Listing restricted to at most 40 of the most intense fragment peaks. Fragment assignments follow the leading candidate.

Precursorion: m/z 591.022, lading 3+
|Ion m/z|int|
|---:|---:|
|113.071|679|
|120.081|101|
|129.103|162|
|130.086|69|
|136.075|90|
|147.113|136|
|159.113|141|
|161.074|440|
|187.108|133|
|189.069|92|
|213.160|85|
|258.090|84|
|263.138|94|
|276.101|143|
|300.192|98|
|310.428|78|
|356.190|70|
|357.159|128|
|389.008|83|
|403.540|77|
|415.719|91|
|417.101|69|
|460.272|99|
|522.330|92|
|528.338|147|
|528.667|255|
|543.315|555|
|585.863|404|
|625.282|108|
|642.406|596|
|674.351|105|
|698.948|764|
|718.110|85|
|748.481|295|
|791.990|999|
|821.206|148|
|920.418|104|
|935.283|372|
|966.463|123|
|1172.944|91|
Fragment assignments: y1 +K at 147.11, y4 +LAE at 460.27, y10(2+) at 585.86, y11(2+) +L at 642.41, y12(2+) +L at 698.95, y13(2+) +V at 748.48, y14(3+) +S at 528.34, b2 +GM at 189.07, b3 +S at 276.10, b10(2+) at 543.32, y1-H2O at 129.10, y1-NH3 at 130.09, b3-H2O at 258.09, b4-H2O at 357.16, a2 at 161.07, internal SV-CO at 159.11, internal SV at 187.11, internal VL at 213.16, internal SVL at 300.19
Sequences that fit:
* GMSVLLAKERLLLAEK, probability 99%
Modified residues: none
Molecular formula: C79H143N21O22S
Calculated mass: 1770.0437 Da
Explained intensity: 54%
Bond coverage: 8 of 15
Protein match: Vacuolar protein-sorting-associated protein 36 (VPS36, Q86VN1)
Residues whose order the peaks leave open: G1-M2, A7-R10, L13-E15

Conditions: Material from Homo sapiens was analysed. Fragmentation was done with HCD.